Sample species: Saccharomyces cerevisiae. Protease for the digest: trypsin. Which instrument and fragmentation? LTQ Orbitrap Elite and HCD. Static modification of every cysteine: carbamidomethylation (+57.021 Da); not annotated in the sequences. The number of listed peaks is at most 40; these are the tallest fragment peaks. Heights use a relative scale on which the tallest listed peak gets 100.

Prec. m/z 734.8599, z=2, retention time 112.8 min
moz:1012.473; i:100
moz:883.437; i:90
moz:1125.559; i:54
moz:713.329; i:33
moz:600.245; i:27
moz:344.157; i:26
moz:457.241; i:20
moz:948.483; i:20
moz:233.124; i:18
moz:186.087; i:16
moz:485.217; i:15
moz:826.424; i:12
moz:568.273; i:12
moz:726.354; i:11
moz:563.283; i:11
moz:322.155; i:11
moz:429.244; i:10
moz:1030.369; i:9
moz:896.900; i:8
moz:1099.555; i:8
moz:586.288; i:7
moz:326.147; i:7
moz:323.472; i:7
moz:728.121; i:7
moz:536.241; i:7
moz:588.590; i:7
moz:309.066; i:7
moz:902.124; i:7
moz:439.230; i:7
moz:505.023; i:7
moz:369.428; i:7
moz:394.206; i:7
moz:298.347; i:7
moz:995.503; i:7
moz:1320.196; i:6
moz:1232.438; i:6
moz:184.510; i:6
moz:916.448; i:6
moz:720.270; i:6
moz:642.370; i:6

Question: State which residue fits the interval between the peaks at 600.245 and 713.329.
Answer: A gap of 113.084 fits leucine or isoleucine (L/I), residue mass 113.084.

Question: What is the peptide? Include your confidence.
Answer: GTGQIEGLLDYM[+15.9949]R - high

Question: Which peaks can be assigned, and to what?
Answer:
internal-GQ 186.09
y2 322.16
b4-H2O 326.15
b4 344.16
a5 429.24
b5-H2O 439.23
b5 457.24
y3 485.22
y9 2+ 563.28
b6-H2O 568.27
b6 586.29
y4 600.25
y5 713.33
precursor-NH3 2+ 726.35
y7 883.44
y8-CH4SO 948.48
y8 1012.47
y9 1125.56

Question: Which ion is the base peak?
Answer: For m/z 1012.473, the assignment is y8: the last 8 residues (EGLLDYMR), charge 1+.